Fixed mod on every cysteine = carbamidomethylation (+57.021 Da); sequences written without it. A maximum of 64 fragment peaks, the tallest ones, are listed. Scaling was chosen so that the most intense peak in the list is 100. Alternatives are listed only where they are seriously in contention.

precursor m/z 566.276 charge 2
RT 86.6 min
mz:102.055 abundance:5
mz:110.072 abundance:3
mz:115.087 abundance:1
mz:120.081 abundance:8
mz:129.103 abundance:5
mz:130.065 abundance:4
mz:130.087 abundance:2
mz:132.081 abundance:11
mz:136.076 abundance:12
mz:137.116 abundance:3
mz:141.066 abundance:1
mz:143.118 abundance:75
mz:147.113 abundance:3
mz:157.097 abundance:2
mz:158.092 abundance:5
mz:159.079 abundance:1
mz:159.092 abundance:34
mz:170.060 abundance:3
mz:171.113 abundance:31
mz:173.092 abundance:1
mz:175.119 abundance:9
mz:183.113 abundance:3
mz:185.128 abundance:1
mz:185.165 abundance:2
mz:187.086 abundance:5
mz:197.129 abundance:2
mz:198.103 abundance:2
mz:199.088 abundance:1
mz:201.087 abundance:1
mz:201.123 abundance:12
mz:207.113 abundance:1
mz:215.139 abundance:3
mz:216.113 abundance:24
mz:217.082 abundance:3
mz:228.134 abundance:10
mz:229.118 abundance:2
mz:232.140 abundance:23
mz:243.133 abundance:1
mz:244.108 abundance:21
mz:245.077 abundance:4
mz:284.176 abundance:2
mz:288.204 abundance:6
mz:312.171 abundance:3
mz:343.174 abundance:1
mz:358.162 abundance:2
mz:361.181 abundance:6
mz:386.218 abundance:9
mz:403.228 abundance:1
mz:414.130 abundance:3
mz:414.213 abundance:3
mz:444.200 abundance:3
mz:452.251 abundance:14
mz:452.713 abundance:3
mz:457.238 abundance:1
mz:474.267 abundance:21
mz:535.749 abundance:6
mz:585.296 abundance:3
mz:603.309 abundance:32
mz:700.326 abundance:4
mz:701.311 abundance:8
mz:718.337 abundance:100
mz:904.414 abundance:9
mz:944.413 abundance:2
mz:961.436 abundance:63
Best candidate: AVGWN[Deamidated]ELEGR
Posterior probability: 99%
Calculated mass: 1130.5356 Da | Bond coverage: 8 of 9 | Measured neutral mass: 1130.537 Da | Stretches of unproven order: A1-V2
Identified fragments: 102.06: imm E, 129.10: int. VG-CO, 143.12: a2+, 157.10: int. VG, 158.09: y1-NH3+, 159.09: imm W, 171.11: b2+, 175.12: y1+, 215.14: int. EL-CO, 216.11: int. GW-CO, 217.08: int. N[Deamidated]E-CO, 228.13: b3+, 232.14: y2+, 243.13: int. EL, 244.11: int. GW, 245.08: int. N[Deamidated]E, 343.17: y3-H2O+, 358.16: int. N[Deamidated]EL, 361.18: y3+, 386.22: a4+, 414.21: b4+, 444.20: y7-NH3++, 452.71: y7++, 457.24: y4-NH3+, 474.27: y4+, 585.30: y5-H2O+, 603.31: y5+, 700.33: y6-H2O+, 701.31: y6-NH3+, 718.34: y6+, 904.41: y7+, 944.41: y8-NH3+, 961.44: y8+

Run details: organism=Homo sapiens. Experimental condition: material: prostate tissue, formalin-fixed paraffin-embedded; method: Super-SILAC spike-in standard, SAX fractionation, Q Exactive; extract: whole cell protein extract, FASP digest. Digestion of the proteins employed trypsin. Peptides were fragmented with HCD.